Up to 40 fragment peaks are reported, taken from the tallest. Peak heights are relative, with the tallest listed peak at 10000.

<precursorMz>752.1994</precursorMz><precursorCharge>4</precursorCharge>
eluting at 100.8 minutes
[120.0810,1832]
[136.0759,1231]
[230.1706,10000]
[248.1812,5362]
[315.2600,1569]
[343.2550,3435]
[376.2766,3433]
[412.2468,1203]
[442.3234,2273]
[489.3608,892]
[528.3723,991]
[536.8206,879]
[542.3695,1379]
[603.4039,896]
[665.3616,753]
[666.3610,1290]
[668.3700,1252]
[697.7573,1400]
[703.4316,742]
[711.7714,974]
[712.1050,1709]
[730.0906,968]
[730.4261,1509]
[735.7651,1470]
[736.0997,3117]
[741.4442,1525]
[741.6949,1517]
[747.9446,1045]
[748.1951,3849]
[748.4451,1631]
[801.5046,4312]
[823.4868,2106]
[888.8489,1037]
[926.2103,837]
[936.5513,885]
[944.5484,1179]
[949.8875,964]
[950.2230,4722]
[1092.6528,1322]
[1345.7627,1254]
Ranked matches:
1. [+229.1629]-LVINGK[+229.1629]PITIFQERDPTNIK[+229.1629] and a sodium ion in place of a proton (+21.982 Da), position not fixed by the fragments, 40%
2. anything else, 60%
Measured neutral mass: 3004.768 Da
Assigned peaks:
[120.0810,1832] imm F
[136.0759,1231] ?
[230.1706,10000] tag ion
[248.1812,5362] ?
[315.2600,1569] a1
[343.2550,3435] b1
[376.2766,3433] y1
[412.2468,1203] ?
[442.3234,2273] b2
[489.3608,892] y2
[528.3723,991] ?
[536.8206,879] y7 2+
[542.3695,1379] b6 2+
[603.4039,896] y3
[665.3616,753] ?
[666.3610,1290] ?
[668.3700,1252] ?
[697.7573,1400] ?
[703.4316,742] ?
[711.7714,974] ?
[712.1050,1709] ?
[730.0906,968] ?
[730.4261,1509] ?
[735.7651,1470] b15 3+
[736.0997,3117] b15 3+ isotope
[741.4442,1525] ?
[741.6949,1517] ?
[747.9446,1045] precursor-NH3 4+
[748.1951,3849] ?
[748.4451,1631] ?
[801.5046,4312] y5
[823.4868,2106] ?
[888.8489,1037] ?
[926.2103,837] ?
[936.5513,885] ?
[944.5484,1179] ?
[949.8875,964] ?
[950.2230,4722] ?
[1092.6528,1322] ?
[1345.7627,1254] ?

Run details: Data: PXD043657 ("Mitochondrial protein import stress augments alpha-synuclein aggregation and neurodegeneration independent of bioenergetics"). The sample was prepared from Mus musculus. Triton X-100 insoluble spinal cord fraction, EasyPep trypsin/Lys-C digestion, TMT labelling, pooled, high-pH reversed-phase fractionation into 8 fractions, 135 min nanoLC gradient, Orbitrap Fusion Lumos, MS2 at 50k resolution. The sample: material: spinal cord, Triton X-100 insoluble fraction; extract: 0.5% Triton X-100 insoluble fraction. Proteolysis was carried out with trypsin. Instrument used: Orbitrap Fusion Lumos.